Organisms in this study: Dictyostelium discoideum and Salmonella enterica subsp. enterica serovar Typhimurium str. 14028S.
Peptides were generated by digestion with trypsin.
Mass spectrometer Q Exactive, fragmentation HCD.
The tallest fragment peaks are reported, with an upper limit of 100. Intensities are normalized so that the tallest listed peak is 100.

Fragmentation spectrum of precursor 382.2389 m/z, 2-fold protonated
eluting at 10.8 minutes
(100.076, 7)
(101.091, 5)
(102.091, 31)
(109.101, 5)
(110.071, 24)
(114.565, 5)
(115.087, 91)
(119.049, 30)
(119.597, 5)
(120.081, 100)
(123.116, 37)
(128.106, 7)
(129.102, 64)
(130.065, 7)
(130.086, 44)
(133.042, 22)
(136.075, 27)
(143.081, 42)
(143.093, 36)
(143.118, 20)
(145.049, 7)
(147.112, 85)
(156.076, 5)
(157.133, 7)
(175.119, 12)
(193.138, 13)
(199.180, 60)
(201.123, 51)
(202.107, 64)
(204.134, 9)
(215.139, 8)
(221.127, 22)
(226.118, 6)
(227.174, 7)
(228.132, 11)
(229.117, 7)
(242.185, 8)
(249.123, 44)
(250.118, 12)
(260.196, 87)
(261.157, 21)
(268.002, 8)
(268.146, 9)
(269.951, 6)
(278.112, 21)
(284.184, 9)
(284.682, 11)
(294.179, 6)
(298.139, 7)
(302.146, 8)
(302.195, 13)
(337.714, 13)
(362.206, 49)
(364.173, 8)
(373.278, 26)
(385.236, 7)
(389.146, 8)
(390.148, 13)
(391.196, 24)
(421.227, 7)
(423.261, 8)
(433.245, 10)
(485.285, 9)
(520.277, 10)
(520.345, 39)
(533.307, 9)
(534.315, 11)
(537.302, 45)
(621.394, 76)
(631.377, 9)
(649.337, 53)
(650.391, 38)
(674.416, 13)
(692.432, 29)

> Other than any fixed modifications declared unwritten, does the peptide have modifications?
No, there is none to report.

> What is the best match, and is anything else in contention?
AATFLIK - 0.99

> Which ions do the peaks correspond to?
y1 147.112
y2 260.196
y3 373.278
y4 520.345
y5 621.394
y6 692.432
b2 143.081
b4 391.196
y1-H2O 129.102
y1-NH3 130.086
y2-H2O 242.185
y5-H2O++ 302.195
y6-H2O 674.416
y6-H2O++ 337.714
b3-H2O 226.118
a2 115.087
TFL internal 362.206
ATFL internal 433.245
F immonium 120.081

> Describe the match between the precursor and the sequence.
The calculated m/z equals 382.2393; accordingly, the error equals -1.0 ppm.